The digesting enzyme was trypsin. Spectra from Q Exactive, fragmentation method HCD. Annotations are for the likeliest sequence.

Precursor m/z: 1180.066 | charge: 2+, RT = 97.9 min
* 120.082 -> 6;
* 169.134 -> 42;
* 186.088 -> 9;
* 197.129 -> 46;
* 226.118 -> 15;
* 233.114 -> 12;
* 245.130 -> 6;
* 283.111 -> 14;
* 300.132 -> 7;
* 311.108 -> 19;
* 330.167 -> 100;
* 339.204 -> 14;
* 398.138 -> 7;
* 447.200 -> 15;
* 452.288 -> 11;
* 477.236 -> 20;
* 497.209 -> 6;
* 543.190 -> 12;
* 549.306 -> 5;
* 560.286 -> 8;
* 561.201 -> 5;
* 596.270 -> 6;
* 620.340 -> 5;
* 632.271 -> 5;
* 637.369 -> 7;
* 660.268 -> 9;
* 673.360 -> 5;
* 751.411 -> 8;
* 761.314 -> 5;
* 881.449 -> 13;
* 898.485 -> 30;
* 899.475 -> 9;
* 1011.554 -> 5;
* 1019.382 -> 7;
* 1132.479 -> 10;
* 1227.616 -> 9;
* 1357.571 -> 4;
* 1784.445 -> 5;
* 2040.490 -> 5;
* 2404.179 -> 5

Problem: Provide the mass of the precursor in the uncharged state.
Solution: (m/z − 1.00728) × 2 = 2358.117 Da.

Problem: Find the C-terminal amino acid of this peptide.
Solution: D (aspartate).

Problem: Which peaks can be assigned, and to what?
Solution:
330.167: y3
197.129: int(PV)
169.134: int(PV-CO)
477.236: y4
311.108: b2
226.118: int(PQ)
447.200: int(NANF)
339.204: int(LPQ)
283.111: a2
233.114: y2
543.190: b4-H2O
452.288: int(LPQL)
1132.479: b9
660.268: b5
186.088: int(NA)
1227.616: y11
300.132: int(NAN)
637.369: int(PQLINA)
398.138: b3
1019.382: b8
120.082: imm F
596.270: b5-CH4SO
245.130: int(FP)
761.314: b6
632.271: a5
561.201: b4
1357.571: b11

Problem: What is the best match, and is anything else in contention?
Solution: M[Oxidation]YSYVTEELPQLINANFPVD, 0.99

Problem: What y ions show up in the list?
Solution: y2, y3, y4 and y11.